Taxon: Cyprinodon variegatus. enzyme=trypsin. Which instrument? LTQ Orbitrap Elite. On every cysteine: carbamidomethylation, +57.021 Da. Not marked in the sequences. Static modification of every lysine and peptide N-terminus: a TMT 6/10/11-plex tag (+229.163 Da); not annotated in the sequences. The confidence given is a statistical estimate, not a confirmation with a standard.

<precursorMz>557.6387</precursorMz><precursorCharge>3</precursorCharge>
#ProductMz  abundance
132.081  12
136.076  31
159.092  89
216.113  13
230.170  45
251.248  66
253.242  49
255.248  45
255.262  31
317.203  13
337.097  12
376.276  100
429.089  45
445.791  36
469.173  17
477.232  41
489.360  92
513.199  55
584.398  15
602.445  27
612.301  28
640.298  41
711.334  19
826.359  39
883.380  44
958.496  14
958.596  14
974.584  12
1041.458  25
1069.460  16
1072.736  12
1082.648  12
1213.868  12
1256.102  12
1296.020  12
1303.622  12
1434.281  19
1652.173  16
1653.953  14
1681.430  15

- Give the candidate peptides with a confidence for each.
  SCYADGWLIK - confident

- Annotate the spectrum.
  y1: 376.276
y2: 489.360
W immonium: 159.092
cleaved tag: 230.170
b6: 883.380
b3: 640.298
b2: 477.232
b5: 826.359
Y immonium: 136.076
a3: 612.301
y3: 602.445
b4: 711.334
b7: 1069.460
b1: 317.203